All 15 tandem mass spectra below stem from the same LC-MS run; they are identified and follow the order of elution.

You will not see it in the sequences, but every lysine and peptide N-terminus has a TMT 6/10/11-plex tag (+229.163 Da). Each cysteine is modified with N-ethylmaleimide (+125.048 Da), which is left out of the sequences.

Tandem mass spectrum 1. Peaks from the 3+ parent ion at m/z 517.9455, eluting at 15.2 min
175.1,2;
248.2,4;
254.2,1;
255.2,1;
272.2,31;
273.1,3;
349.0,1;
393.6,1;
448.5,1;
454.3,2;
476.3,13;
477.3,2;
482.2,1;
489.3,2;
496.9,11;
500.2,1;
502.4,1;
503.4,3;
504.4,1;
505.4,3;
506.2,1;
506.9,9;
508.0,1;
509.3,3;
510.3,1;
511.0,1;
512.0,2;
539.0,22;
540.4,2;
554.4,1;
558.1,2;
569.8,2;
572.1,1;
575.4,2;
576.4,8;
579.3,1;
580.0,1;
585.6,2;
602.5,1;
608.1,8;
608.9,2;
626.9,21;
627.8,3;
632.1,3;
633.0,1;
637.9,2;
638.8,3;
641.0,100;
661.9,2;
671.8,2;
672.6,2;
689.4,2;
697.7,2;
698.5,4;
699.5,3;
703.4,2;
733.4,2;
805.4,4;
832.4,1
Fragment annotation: 175.1 = y1 +R, 272.2 = y2 +P, 539.0 = y9²⁺, 476.3 = b2 +MD, 575.4 = b3 +V, 576.4 = b8²⁺, 641.0 = b9²⁺ +E, 703.4 = y5-NH3, 477.3 = b2+i
Peptide call: MDVGTVYREPR [very strong]
Molecular formula: C64[13C]4H111N18[15N]O20S | Error: +4.4 ppm | Protein match: Dysferlin (Dysf, Q9ESD7) | Position in protein: 305-315 | Neutral mass: 1550.815 Da | Order taken from the database: M1-D2, G4-R8

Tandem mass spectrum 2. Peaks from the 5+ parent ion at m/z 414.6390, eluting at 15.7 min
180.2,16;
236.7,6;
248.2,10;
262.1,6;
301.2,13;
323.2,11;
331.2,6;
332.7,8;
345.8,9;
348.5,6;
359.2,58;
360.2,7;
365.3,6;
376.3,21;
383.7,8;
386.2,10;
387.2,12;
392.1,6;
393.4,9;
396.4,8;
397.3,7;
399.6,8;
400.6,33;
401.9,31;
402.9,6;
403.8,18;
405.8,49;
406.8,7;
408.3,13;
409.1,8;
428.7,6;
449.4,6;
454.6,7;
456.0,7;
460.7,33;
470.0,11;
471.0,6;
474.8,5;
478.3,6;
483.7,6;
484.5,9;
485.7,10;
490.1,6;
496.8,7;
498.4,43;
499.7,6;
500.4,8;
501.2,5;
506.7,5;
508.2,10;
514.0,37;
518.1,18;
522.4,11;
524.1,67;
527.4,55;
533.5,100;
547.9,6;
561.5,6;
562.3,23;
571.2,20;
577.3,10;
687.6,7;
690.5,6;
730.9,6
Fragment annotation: 262.1 = y2 +SR, 359.2 = y3 +P, 180.2 = y3²⁺, 522.4 = y9²⁺, 460.7 = y12³⁺ +HAQ, 498.4 = y13³⁺ +I, 301.2 = b1 +A, 577.3 = b3 +LY, 514.0 = b7²⁺, 562.3 = b8²⁺ +P, 687.6 = b10²⁺ +LH, 730.9 = b11²⁺ +S, 533.5 = b12³⁺ +H, 571.2 = b13³⁺ +L, 386.2 = a2, 360.2 = y3+i
Peptide call: ALYIHAQPLHSHLPSR [strong]
Molecular formula: C92[13C]4H150N27[15N]O23 | Error: +2.6 ppm | Protein match: Caspase recruitment domain-containing protein 19 (Card19, Q9D1I2) | Position in protein: 83-98 | Neutral mass: 2068.159 Da | Order taken from the database: L2-Y3, H5-Q7, L9-H10, S15-R16

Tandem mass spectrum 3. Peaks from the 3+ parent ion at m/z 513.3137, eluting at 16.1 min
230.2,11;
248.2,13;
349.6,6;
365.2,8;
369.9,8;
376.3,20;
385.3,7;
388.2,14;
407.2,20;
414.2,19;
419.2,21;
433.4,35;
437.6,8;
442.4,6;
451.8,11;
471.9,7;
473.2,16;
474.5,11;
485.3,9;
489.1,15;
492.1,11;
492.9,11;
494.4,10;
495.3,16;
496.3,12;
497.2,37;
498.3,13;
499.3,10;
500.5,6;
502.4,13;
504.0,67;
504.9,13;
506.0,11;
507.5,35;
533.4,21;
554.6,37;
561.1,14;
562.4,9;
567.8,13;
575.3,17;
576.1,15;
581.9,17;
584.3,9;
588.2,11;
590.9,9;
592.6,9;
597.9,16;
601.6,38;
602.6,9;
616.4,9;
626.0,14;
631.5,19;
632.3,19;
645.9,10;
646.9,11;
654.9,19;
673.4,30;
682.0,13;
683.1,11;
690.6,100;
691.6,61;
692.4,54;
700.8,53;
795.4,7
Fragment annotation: 376.3 = y1 +K, 473.2 = y2 +P, 597.9 = y9²⁺, 533.4 = b9²⁺, 581.9 = b10²⁺ +P, 507.5 = p-H2O³⁺
Peptide call: GGPGPSQRVPK [strong]
Molecular formula: C62[13C]8H118N18[15N]2O18 | Error: +3.3 ppm | Protein match: pre-mRNA 3' end processing protein WDR33 (Wdr33, Q8K4P0) | Position in protein: 1257-1267 | Neutral mass: 1536.919 Da | Order taken from the database: G1-G2, P3-V9

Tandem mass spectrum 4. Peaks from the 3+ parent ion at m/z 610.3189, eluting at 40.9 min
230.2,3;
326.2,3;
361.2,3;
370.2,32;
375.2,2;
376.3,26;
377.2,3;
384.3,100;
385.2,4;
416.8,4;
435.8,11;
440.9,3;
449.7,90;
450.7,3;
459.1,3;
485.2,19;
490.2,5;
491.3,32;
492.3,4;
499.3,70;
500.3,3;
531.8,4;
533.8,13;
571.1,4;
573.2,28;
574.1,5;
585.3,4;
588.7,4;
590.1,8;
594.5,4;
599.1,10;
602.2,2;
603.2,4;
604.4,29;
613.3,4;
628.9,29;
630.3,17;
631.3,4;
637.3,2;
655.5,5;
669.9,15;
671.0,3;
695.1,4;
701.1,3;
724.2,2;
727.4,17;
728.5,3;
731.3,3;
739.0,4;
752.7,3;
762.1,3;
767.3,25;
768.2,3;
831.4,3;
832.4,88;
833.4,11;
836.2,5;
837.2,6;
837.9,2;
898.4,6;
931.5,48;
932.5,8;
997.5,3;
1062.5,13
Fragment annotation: 376.3 = y1 +K, 491.3 = y2 +D, 604.4 = y3 +L, 832.4 = y4 +C, 931.5 = y5 +V, 1062.5 = y6 +M, 531.8 = y6²⁺, 628.9 = y8²⁺ +GH, 573.2 = b3 +DID, 630.3 = b4 +G, 767.3 = b5 +H, 384.3 = b5²⁺, 898.4 = b6 +M, 449.7 = b6²⁺, 997.5 = b7 +V, 499.3 = b7²⁺, 669.9 = b9²⁺ +CL, 727.4 = b10²⁺ +D, 377.2 = y1+i, 492.3 = y2+i, 574.1 = b3+i, 631.3 = b4+i, 768.2 = b5+i, 833.4 = y4+i, 932.5 = y5+i
Peptide call: DIDGHMVCLDK [very strong]
Molecular formula: C73[13C]8H131N17[15N]2O24S2 | Error: +4.6 ppm | Protein match: Phospholipid hydroperoxide glutathione peroxidase GPX4 (Gpx4, O70325) | Position in protein: 48-58 | Neutral mass: 1827.935 Da | Order taken from the database: D1-D3

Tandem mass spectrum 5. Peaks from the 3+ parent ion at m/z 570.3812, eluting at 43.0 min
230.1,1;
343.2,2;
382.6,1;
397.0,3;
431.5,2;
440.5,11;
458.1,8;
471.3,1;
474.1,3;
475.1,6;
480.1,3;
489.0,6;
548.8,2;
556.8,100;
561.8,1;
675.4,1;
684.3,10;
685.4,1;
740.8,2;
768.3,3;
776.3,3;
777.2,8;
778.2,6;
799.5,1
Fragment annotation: 799.5 = y5, 471.3 = b2 +LQ, 768.3 = b10²⁺, 684.3 = b4 or y10²⁺
Peptide call: LQVNILVKPAR [strong]
Molecular formula: C73[13C]8H143N19[15N]2O18 | Error: +5.2 ppm | Protein match: Platelet glycoprotein 4 (Cd36, Q08857) | Position in protein: 387-397 | Neutral mass: 1708.122 Da | Order taken from the database: L1-Q2, V3-L6, V7-A10

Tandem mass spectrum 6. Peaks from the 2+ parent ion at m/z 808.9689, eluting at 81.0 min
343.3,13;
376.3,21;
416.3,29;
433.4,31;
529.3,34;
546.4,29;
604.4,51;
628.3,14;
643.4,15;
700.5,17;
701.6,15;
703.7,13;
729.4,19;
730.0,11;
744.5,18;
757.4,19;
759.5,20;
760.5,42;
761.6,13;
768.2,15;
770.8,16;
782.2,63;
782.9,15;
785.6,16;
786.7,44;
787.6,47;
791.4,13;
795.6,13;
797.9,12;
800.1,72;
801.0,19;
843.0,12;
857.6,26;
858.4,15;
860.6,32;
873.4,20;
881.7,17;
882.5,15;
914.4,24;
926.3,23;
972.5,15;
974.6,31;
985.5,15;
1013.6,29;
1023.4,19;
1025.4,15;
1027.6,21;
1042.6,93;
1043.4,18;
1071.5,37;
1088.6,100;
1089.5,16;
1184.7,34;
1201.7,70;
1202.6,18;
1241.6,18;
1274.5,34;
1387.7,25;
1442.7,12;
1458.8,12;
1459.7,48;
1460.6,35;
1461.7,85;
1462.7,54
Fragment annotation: 376.3 = y1 +K, 433.4 = y2 +G, 546.4 = y3 +L, 759.5 = y5 +NV, 860.6 = y6 +T, 1088.6 = y7 +C, 1201.7 = y8 +L, 416.3 = b1 +W, 529.3 = b2 +L, 757.4 = b3 +C, 972.5 = b5 +TN, 1071.5 = b6 +V, 1184.7 = b7 +L, 1241.6 = b8 +G, 729.4 = a3, 800.1 = p-H2O²⁺, 1089.5 = y7+i, 1202.6 = y8+i
Peptide call: WLCTNVLGK [very strong]
Molecular formula: C69[13C]8H123N15[15N]2O18S | Error: +4.4 ppm | Protein match: Death-associated protein kinase 1 (Dapk1, Q80YE7) | Position in protein: 1039-1047 | Neutral mass: 1615.923 Da | Order taken from the database: none

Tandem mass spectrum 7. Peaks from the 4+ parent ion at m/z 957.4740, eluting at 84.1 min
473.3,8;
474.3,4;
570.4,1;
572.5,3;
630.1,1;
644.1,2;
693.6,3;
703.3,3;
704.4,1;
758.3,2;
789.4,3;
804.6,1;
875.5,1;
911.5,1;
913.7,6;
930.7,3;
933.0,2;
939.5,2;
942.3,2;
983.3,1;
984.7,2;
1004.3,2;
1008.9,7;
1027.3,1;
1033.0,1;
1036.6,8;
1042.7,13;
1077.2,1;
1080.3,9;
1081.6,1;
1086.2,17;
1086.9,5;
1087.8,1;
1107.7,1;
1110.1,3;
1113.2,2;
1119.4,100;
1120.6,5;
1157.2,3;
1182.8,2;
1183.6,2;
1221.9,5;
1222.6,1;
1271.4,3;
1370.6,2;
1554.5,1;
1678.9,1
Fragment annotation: 473.3 = y2 +PK, 572.5 = y3 +V, 984.7 = y13²⁺, 1221.9 = y17²⁺, 1271.4 = y18²⁺ +V, 644.1 = b9²⁺, 693.6 = b10²⁺ +V, 930.7 = b14²⁺, 1004.3 = b15²⁺ +F, 1182.8 = b16²⁺ +K, 1086.2 = b24³⁺, 474.3 = y2+i
Peptide call: EWTGLHDAFVETEDFKGSDDGCTMVPK [very strong]
Molecular formula: C161[13C]12H259N36[15N]3O54S2 | Error: +5.1 ppm | Protein match: Sphingomyelin phosphodiesterase 2 (Smpd2, O70572) | Position in protein: 193-219 | Neutral mass: 3825.867 Da | Order taken from the database: E1-F9, E11-D14, G17-M24, P26-K27

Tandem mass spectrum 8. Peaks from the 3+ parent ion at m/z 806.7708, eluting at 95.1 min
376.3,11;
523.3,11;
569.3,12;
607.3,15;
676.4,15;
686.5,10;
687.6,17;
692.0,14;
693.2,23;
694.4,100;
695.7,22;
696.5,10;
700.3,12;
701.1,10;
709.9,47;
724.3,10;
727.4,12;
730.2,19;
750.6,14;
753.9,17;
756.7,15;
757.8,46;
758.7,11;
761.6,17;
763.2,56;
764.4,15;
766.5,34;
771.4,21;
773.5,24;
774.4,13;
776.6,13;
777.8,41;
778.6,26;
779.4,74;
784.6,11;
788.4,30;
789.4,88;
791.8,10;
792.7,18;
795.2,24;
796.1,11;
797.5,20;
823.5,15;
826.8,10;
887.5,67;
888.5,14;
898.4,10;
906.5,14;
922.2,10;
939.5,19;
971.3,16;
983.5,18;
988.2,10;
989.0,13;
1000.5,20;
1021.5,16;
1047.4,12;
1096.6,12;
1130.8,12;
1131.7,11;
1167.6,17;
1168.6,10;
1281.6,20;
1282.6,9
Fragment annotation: 376.3 = y1 +K, 523.3 = y2 +F, 686.5 = y3 +Y, 773.5 = y4 +S, 887.5 = y5 +N, 1000.5 = y6 +I, 569.3 = y7²⁺ +H, 1021.5 = y16²⁺, 797.5 = b5, 983.5 = b7 +SV, 1096.6 = b8 +L, 1167.6 = b9 +A, 1281.6 = b10 +N, 709.9 = b11²⁺ +H, 766.5 = b12²⁺ +I, 823.5 = b13²⁺ +N, 779.4 = b5-H2O, 939.5 = b15-H2O²⁺, 774.4 = y4+i, 888.5 = y5+i, 1168.6 = b9+i, 1282.6 = b10+i
Peptide call: FGESFSVLANHINSYFK [very strong]
Molecular formula: C108[13C]8H170N24[15N]2O30 | Error: +5.0 ppm | Protein match: Calcium-independent phospholipase A2-gamma (Pnpla8, Q8K1N1) | Position in protein: 198-214 | Neutral mass: 2417.291 Da | Order taken from the database: G2-F5, S6-V7

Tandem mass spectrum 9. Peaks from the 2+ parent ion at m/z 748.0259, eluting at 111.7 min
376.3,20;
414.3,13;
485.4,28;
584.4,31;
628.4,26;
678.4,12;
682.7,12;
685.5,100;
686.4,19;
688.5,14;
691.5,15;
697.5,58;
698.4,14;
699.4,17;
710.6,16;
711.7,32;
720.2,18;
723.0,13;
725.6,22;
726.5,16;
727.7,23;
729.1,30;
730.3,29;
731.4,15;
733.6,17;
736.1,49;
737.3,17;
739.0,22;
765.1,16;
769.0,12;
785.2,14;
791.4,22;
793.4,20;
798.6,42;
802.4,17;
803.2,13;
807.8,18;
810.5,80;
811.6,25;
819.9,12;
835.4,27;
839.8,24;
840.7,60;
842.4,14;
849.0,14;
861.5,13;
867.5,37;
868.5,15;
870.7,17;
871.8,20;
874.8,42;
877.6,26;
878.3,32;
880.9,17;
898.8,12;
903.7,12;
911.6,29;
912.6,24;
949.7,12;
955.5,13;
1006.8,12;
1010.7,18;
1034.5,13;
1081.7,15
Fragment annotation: 376.3 = y1 +K, 685.5 = y4 +PLV, 798.6 = y5 +L, 911.6 = y6 +L, 1010.7 = y7 +V, 1081.7 = y8 +A, 414.3 = b2 +AL, 485.4 = b3 +A, 584.4 = b4 +V, 697.5 = b5 +L, 810.5 = b6 +L, 739.0 = p-H2O²⁺, 686.4 = y4+i, 698.4 = b5+i, 811.6 = b6+i
Peptide call: ALAVLLPLVK [very strong]
Molecular formula: C67[13C]8H133N13[15N]2O15 | Error: +3.9 ppm | Protein match: Mitogen-activated protein kinase kinase kinase 6 (Map3k6, Q9WTR2) | Position in protein: 335-344 | Neutral mass: 1494.037 Da | Order taken from the database: A1-L2, P7-V9

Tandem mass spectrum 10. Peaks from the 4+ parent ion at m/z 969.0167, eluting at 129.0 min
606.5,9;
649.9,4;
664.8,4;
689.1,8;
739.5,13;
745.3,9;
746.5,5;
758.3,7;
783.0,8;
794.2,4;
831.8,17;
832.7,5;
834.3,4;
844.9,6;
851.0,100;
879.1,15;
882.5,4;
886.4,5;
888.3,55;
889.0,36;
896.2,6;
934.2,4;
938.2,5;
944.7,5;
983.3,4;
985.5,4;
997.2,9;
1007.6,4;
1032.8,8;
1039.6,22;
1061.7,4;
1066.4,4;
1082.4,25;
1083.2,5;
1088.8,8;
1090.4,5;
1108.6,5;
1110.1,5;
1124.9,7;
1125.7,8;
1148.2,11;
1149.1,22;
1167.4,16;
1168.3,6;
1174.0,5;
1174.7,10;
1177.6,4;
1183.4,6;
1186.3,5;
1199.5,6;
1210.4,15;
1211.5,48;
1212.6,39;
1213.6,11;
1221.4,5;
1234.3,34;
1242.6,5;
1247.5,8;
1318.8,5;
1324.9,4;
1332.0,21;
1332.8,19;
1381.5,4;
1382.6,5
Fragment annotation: 758.3 = y7, 886.4 = y8 +Q, 985.5 = y9 +V, 1211.5 = y11 +PE, 606.5 = y11²⁺, 831.8 = b20³⁺, 1332.0 = b22²⁺ +GL, 888.3 = b22³⁺, 1039.6 = b26³⁺, 1167.4 = b30³⁺, 1082.4 = b17²⁺ or b27³⁺, 1212.6 = y11+i
Peptide call: LCTLAHQLHAAYSSLVTSLQGLPEVQQQAGQAR [strong]
Molecular formula: C166[13C]4H275N48[15N]O52S | Error: +4.4 ppm | Protein match: Perilipin-4 (Plin4, O88492) | Position in protein: 1306-1338 | Neutral mass: 3872.038 Da | Order taken from the database: L1-Q20, G21-L22, P23-E24, Q27-G30, Q31-R33

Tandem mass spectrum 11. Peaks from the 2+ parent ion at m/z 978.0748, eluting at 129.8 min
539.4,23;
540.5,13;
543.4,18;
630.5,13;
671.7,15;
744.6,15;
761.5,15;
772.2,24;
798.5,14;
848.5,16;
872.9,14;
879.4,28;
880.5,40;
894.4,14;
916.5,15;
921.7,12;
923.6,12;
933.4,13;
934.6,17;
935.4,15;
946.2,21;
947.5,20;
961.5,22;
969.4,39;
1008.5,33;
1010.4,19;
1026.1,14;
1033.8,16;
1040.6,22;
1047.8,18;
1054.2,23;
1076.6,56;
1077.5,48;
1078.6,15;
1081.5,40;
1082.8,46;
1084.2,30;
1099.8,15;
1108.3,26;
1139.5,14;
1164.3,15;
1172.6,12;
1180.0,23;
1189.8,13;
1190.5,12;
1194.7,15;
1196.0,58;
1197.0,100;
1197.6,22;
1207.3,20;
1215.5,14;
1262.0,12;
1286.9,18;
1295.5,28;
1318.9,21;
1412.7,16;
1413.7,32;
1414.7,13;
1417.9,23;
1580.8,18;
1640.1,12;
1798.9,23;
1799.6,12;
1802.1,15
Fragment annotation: 539.4 = y2 +YK, 879.4 = y5 +LQV, 1081.5 = y7 +SD, 1194.7 = y8 +L, 1412.7 = y10 +SM, 543.4 = b3 +SLL, 630.5 = b4 +S, 761.5 = b5 +M, 961.5 = b7 +LS, 1076.6 = b8 +D, 1189.8 = b9 +L, 969.4 = p-H2O²⁺, 1077.5 = b8+i
Peptide call: SLLSMLSDLQVYK [very strong]
Molecular formula: C83[13C]8H153N17[15N]2O25S | Error: +6.9 ppm | Protein match: Cullin-4A (Cul4a, Q3TCH7) | Position in protein: 216-228 | Neutral mass: 1954.135 Da | Order taken from the database: S1-L3, Q10-V11, Y12-K13

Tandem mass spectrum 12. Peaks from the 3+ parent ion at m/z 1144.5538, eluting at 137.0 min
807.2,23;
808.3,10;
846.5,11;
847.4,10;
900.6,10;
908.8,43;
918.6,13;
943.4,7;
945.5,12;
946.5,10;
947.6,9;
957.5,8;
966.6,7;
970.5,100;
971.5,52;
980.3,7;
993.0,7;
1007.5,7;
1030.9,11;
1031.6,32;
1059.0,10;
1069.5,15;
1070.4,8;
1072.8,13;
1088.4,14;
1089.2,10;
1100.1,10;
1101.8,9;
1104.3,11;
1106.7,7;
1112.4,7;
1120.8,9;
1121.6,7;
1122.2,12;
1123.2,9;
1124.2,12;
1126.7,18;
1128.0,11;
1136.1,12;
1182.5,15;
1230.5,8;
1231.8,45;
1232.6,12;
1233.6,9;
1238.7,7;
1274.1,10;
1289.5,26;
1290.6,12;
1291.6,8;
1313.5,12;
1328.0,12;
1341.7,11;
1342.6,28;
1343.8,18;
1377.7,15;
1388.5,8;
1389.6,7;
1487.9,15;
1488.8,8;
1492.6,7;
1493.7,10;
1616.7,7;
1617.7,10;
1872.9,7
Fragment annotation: 807.2 = y8, 1069.5 = y10 +VY, 1232.6 = y11 +Y, 1289.5 = y12 +G, 1388.5 = y13 +V, 1101.8 = y20²⁺, 1230.5 = b9, 1341.7 = b22²⁺, 908.8 = b15²⁺ or y16²⁺, 970.5 = b7 or y9, 1231.8 = b20²⁺ or y22²⁺, 808.3 = y8+i, 1070.4 = y10+i, 1233.6 = y11+i, 1290.6 = y12+i, 1389.6 = y13+i
Peptide call: ALEDAQIPYSAVEQACVGYVYGDSTSGQR [strong]
Molecular formula: C146[13C]4H228N37[15N]O52S | Error: +6.0 ppm | Protein match: Sterol carrier protein 2 (Scp2, P32020) | Position in protein: 46-74 | Neutral mass: 3430.640 Da | Order taken from the database: A1-Y9, S10-C16, V20-Y21, D23-R29

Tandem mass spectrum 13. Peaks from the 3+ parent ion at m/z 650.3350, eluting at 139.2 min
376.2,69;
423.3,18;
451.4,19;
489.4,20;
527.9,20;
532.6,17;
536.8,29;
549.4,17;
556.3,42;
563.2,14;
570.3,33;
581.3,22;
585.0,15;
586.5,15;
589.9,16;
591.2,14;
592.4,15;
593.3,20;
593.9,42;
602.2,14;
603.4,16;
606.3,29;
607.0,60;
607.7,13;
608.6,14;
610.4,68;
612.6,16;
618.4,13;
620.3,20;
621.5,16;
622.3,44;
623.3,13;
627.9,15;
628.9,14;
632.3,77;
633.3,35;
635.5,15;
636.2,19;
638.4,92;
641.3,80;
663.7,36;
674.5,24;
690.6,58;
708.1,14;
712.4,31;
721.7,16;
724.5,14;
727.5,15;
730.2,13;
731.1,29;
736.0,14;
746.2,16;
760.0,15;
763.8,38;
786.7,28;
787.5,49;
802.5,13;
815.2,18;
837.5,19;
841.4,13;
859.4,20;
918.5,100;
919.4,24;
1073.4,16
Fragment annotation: 423.3 = y3 +FTR, 570.3 = y4 +F, 641.3 = y5 +A, 712.4 = y6 +A, 859.4 = y7 +F, 638.4 = y10²⁺ +CST, 674.5 = b4, 690.6 = b10²⁺, 763.8 = b11²⁺ +F, 837.5 = b12²⁺ +F, 610.4 = b8-H2O²⁺
Peptide call: TVPFCSTFAAFFTR [strong]
Molecular formula: C90[13C]4H134N19[15N]O23S | Error: +3.9 ppm | Protein match: Transketolase (Tkt, P40142) | Position in protein: 382-395 | Neutral mass: 1947.983 Da | Order taken from the database: T1-F4, C5-T7, T13-R14

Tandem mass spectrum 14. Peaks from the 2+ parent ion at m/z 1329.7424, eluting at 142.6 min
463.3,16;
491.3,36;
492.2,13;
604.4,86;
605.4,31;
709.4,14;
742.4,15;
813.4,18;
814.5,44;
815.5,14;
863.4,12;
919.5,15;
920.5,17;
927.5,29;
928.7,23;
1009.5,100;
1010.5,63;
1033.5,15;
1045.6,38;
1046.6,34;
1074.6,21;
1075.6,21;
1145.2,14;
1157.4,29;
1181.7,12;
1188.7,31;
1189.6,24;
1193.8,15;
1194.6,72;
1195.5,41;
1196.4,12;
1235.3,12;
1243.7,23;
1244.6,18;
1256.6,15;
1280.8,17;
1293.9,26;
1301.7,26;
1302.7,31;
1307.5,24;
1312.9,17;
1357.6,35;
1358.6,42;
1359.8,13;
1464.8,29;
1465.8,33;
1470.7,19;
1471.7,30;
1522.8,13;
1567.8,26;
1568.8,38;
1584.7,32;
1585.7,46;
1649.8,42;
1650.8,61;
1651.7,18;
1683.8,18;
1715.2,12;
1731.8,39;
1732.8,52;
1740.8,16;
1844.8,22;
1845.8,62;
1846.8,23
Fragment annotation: 742.4 = y8, 813.4 = y9 +A, 1009.5 = y11 +PV, 1194.6 = y13 +GQ, 1357.6 = y14 +Y, 1470.7 = y15 +L, 1584.7 = y16 +N, 1731.8 = y17 +F, 1844.8 = y18 +L, 491.3 = b2 +NF, 604.4 = b3 +L, 814.5 = b5 +PI, 927.5 = b6 +L, 1074.6 = b7 +F, 1188.7 = b8 +N, 1301.7 = b9 +L, 1464.8 = b10 +Y, 1649.8 = b12 +GQ, 1567.8 = y16-NH3, 1075.6 = y21-H2O²⁺, 463.3 = a2, 492.2 = b2+i, 605.4 = b3+i, 815.5 = b5+i, 1010.5 = y11+i, 1189.6 = b8+i, 1195.5 = y13+i, 1465.8 = b10+i, 1732.8 = y17+i
Peptide call: NFLPILFNLYGQPVAAGEAAAPR [very strong]
Molecular formula: C122[13C]4H193N30[15N]O32 | Error: +6.4 ppm | Protein match: RRP12-like protein (Rrp12, Q6P5B0) | Position in protein: 689-711 | Neutral mass: 2657.470 Da | Order taken from the database: N1-F2, P4-I5, G11-Q12, P13-V14, A16-R23

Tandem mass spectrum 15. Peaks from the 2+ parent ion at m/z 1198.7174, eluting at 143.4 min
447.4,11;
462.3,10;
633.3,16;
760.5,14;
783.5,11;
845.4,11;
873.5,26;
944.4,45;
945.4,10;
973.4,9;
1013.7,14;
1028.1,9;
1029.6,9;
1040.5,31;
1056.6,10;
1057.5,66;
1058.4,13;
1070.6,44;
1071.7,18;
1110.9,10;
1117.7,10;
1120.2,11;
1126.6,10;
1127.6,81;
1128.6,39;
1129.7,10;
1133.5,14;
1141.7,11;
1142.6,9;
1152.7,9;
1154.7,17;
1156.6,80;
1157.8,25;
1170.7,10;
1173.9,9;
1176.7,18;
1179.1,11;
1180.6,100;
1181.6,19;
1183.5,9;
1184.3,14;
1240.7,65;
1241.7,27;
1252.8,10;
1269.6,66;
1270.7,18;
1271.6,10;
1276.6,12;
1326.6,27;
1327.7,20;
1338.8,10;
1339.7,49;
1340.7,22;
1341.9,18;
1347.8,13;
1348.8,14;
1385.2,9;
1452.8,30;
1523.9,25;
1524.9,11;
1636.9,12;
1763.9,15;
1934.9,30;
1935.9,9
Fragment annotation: 447.4 = y2 +AK, 633.3 = y3 +W, 973.4 = y6 +NLL, 1070.6 = y7 +P, 1127.6 = y8 +G, 1240.7 = y9 +L, 1339.7 = y10 +V, 1452.8 = y11 +I, 1523.9 = y12 +A, 1636.9 = y13 +I, 1934.9 = y16 +PSN, 462.3 = b2 +MT, 873.5 = b6, 944.4 = b7 +A, 1057.5 = b8 +I, 1156.6 = b9 +V, 1269.6 = b10 +L, 1326.6 = b11 +G, 1763.9 = b15, 1040.5 = b8-NH3, 845.4 = a6, 945.4 = b7+i, 1058.4 = b8+i, 1071.7 = y7+i, 1128.6 = y8+i, 1241.7 = y9+i, 1270.7 = b10+i, 1327.7 = b11+i, 1340.7 = y10+i, 1524.9 = y12+i, 1935.9 = y16+i
Peptide call: MTPSNIAIVLGPNLLWAK [very strong]
Molecular formula: C106[13C]8H188N24[15N]2O27S | Error: +5.6 ppm | Protein match: Rho GTPase-activating protein 17 (Arhgap17, Q3UIA2) | Position in protein: 394-411 | Neutral mass: 2395.420 Da | Order taken from the database: M1-T2, P3-N5, N13-L15, A17-K18

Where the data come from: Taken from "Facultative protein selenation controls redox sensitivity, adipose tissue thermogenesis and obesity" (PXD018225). The sample under study is from Mus musculus. Digestion enzyme: trypsin. The mass spectrometer used was LTQ Orbitrap Velos, with CID as the fragmentation method. Low-resolution MS/MS; allow 0.5 m/z on fragment masses.